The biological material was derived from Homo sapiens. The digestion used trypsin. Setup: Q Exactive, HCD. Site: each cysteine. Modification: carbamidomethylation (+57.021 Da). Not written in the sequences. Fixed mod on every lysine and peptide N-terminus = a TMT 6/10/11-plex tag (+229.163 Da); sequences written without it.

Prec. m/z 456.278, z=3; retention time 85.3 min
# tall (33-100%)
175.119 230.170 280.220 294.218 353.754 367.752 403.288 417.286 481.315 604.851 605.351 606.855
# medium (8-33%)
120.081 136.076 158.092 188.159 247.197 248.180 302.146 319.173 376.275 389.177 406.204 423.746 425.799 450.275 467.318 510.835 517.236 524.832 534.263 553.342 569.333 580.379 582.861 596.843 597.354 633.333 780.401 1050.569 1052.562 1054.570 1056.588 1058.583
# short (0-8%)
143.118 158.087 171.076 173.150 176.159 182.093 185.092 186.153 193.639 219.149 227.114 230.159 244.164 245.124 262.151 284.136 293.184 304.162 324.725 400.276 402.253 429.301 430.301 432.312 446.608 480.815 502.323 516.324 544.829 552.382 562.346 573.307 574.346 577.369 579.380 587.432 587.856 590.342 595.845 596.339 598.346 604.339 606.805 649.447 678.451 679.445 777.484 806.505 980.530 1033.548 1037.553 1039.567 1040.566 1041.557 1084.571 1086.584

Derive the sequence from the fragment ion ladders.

The precursor's neutral mass is 1365.812 Da, given m/z 456.278 and charge 3+.

y ions read from the C-terminal end; the starting point is water plus a proton (19.018):
y1 175.119: +156.101 = R
y2 262.151: +87.032 = S
y3 319.173: +57.022 = G
y4 406.204: +87.031 = S
y5 534.263: +128.059 = Q
y6 633.333: +99.070 = V
y7 780.401: +147.068 = F
Final y -> MH+: 586.42 = K(+229.16) with the terminal +229.16

Spectrum assigned to KFVQSGSR (calc. 1365.813 Da).

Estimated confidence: almost certain
Matched peaks: 175.119: y1, 262.151: y2, 319.173: y3, 406.204: y4, 534.263: y5, 633.333: y6, 780.401: y7, 587.432: b1, 294.218: b1^2, 367.752: b2^2, 417.286: b3^2, 481.315: b4^2, 524.832: b5^2, 553.342: b6^2, 158.092: y1-NH3, 245.124: y2-NH3, 302.146: y3-NH3, 389.177: y4-NH3, 517.236: y5-NH3, 544.829: b6-NH3^2, 587.856: b7-H2O^2, 450.275: prec-H2O^3, 120.081: immonium F, 230.170: cleaved tag